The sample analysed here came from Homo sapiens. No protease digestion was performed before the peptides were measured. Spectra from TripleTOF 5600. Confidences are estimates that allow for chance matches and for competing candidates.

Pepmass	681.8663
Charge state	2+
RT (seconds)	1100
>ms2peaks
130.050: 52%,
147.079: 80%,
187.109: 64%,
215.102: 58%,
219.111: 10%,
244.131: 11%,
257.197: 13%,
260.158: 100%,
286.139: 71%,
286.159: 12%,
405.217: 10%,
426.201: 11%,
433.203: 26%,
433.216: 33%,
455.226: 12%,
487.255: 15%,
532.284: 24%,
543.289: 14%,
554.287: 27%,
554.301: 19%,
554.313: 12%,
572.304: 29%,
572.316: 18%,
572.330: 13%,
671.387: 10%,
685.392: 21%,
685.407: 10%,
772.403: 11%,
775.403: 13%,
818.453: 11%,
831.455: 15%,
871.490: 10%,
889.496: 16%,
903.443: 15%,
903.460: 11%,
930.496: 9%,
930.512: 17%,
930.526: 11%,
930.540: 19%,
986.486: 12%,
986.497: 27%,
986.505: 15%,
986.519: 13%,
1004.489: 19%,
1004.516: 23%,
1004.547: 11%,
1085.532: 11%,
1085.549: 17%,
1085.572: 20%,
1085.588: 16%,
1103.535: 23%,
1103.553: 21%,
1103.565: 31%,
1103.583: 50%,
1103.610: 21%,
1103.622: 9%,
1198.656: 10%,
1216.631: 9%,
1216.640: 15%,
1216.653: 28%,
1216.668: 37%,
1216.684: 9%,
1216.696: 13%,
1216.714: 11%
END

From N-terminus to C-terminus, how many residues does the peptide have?
Its length is 12 residues.

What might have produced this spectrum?
DVAFVKDQTVIQ, 0.99

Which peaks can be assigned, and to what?
y1 147.08, y2 260.16, y7 831.46, y8 930.53, b2 215.10, b3 286.14, b4 433.20, b5 532.28, b7 775.40, b8 903.46, b9 1004.52, b10 1103.57, b11 1216.65, y1-NH3 130.05, b9-H2O 986.50, b10-H2O 1085.57, b10-H2O++ 543.29, b11-H2O 1198.66, a2 187.11, int. AF 219.11, int. KD 244.13

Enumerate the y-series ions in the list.
y1, y2, y7 and y8.

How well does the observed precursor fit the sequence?
The calculated m/z comes out at 681.8668, for an error of -0.8 ppm.